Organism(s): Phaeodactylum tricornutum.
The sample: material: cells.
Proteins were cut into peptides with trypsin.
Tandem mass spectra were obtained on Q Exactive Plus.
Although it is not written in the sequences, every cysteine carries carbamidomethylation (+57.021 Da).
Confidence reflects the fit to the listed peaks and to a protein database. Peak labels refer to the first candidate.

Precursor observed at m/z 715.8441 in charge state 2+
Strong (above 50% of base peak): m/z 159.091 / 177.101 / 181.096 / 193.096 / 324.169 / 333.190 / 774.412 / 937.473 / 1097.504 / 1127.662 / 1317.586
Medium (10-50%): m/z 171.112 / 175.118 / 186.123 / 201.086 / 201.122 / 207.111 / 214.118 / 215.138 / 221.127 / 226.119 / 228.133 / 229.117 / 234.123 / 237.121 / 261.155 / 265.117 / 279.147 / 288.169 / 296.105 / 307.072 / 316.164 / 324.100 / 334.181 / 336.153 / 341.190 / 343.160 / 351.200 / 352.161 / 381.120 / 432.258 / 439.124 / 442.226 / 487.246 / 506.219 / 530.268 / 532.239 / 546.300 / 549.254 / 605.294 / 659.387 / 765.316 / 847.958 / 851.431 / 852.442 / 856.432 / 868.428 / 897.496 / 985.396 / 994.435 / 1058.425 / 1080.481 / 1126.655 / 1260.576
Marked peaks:
y(2) +WK 333.190
y(3) +V 432.258
y(4) +N 546.300
y(5) +L 659.387
y(6) +D 774.412
y(7) +Y 937.473
y(8) +C 1097.504
y(8)(2+) 549.254
y(9) +Y 1260.576
y(10) +G 1317.586
b(2) +IG 171.112
b(3)-H2O 316.164
b(9)-H2O 1080.481
internal DLN 343.160
internal GYC 381.120
internal CYD 439.124
internal DLNV 442.226
internal YDLN 506.219
immonium W 159.091
Call: IGYCYDLNVWK, 99%
PTMs: only the fixed ones; Mass error: +2.5 ppm; Cleavages seen: 9 of 10; Organism: Phaeodactylum tricornutum; Order not shown by the fragments: W10-K11